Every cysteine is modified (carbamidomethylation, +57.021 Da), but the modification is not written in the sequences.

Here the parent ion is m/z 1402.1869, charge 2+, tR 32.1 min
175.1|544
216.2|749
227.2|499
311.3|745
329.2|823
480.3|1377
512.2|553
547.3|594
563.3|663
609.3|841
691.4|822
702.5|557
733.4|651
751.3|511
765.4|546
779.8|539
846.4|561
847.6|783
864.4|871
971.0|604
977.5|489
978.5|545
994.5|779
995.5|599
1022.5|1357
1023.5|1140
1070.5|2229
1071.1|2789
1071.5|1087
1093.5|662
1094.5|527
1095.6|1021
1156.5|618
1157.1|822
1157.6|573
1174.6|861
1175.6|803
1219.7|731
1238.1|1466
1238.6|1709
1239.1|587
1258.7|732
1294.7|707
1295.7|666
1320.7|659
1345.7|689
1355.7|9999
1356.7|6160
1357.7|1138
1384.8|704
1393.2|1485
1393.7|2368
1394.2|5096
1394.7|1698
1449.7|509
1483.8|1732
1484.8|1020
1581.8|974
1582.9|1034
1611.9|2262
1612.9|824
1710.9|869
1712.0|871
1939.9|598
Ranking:
- NTIYGDSINDVQKPYTSQGIESAFR	99%
Molecular formula: C122H187N33O43 | Calculated monoisotopic mass: 2802.3461 Da | Error: +4.7 ppm | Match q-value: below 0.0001 | Protein match: H(+)-transporting two-sector ATPase (Nmar_1700, A9A2R9) | Location: 42-66
Ions assigned:
| m/z | ion |
|---|---|
| 1355.7 | y12 |
| 1356.7 | y12 isotope |
| 1611.9 | y14 |
| 1070.5 | y19++ |
| 1483.8 | y13 |
| 1393.2 | precursor-H2O++ |
| 1238.1 | y22++ |
| 480.3 | y4 |
| 1095.6 | y10 |
| 1484.8 | y13 isotope |
| 1712.0 | y15 isotope |
| 864.4 | b8 |
| 1710.9 | y15 |
| 1174.6 | b11-H2O |
| 609.3 | y5 |
| 1612.9 | y14 isotope |
| 329.2 | b3 |
| 994.5 | y9 |
| 216.2 | b2 |
| 311.3 | b3-H2O |
| 1258.7 | y11 |
| 1294.7 | y23++ |
| 1093.5 | b10 |
| 1320.7 | b12 |
| 1156.5 | y21++ |
| 971.0 | y17++ |
| 995.5 | y9 isotope |
| 1939.9 | y17 |
| 846.4 | b8-H2O |
| 978.5 | b9 |
| 175.1 | y1 |
| 1094.5 | b10 isotope |
| 751.3 | b7 |
| 977.5 | y9-NH3 |

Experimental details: The sample material stems from Nitrosopumilus maritimus SCM1. Recorded for this sample: strain: SCM1; material: whole cells; medium: trace metal clean medium with 1 mM ammonia. The digestion used trypsin. These spectra were measured on Orbitrap Fusion. Fragment tolerance: 0.5 m/z.